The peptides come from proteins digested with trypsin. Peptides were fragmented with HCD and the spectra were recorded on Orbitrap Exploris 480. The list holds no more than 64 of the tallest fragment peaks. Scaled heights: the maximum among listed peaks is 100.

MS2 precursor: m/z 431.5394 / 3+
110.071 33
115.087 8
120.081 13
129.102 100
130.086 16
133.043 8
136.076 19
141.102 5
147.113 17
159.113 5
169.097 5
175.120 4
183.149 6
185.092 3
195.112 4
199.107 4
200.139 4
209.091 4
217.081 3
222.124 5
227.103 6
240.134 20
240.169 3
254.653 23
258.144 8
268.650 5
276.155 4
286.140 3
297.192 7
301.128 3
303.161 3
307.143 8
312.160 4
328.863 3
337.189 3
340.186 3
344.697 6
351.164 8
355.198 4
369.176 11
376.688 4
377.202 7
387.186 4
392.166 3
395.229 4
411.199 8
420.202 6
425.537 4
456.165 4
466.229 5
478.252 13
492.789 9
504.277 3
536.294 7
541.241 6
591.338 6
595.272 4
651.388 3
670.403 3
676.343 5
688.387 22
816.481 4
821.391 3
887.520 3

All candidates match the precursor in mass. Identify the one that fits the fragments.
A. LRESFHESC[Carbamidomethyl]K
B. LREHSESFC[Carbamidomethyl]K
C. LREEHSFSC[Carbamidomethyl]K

LREHSESFC[Carbamidomethyl]K, choice B.

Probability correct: 99%
Marked peaks: immonium H = 110.071, immonium F = 120.081, y1-18 = 129.102, y1-17 = 130.086, immonium C(cam) = 133.043, y1 = 147.113, b4^2+ = 268.650, b5-18^2+ = 303.161, y2 = 307.143, b6^2+ = 376.688, b7-18^2+ = 411.199, b7^2+ = 420.202, precursor-18^3+ = 425.537, b4 = 536.294, y4 = 541.241, b7-18 = 821.391